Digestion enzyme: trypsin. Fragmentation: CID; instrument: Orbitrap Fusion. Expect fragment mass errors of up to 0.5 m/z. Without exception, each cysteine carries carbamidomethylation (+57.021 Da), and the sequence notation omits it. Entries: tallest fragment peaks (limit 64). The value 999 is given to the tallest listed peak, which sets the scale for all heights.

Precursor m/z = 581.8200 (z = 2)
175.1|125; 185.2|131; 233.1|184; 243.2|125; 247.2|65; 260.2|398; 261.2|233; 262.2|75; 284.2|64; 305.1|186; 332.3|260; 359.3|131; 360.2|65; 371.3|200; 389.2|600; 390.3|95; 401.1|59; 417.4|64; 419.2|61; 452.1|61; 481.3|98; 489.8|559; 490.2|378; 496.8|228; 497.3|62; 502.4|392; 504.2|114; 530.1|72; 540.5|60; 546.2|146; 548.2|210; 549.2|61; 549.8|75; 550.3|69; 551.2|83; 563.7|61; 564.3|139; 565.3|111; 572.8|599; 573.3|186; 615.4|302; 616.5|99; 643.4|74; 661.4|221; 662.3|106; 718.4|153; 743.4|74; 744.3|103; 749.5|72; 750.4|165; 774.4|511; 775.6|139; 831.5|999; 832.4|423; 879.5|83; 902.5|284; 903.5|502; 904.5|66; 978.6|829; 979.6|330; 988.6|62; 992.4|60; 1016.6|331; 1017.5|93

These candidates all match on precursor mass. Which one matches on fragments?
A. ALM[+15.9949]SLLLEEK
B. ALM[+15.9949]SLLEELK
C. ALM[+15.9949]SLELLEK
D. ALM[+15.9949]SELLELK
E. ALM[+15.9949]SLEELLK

D, namely ALM[+15.9949]SELLELK. Matches among the b and y ions: 9 for A, 13 for B, 13 for C, 17 for D and 13 for E.

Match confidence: 99%
Fragment ions: 185.2 b2 | 243.2 y2-NH3 | 260.2 y2 | 332.3 b3 | 371.3 y3-H2O | 389.2 y3 | 390.3 y3 M+1 | 401.1 b4-H2O | 419.2 b4 | 489.8 y8++ | 502.4 y4 | 530.1 b5-H2O | 546.2 y9++ | 548.2 b5 | 549.2 b5 M+1 | 572.8 p-H2O++ | 615.4 y5 | 616.5 y5 M+1 | 643.4 b6-H2O | 661.4 b6 | 662.3 b6 M+1 | 744.3 y6 | 774.4 b7 | 775.6 b7 M+1 | 831.5 y7 | 832.4 y7 M+1 | 903.5 b8 | 904.5 b8 M+1 | 978.6 y8 | 979.6 y8 M+1 | 988.6 a9 | 1016.6 b9 | 1017.5 b9 M+1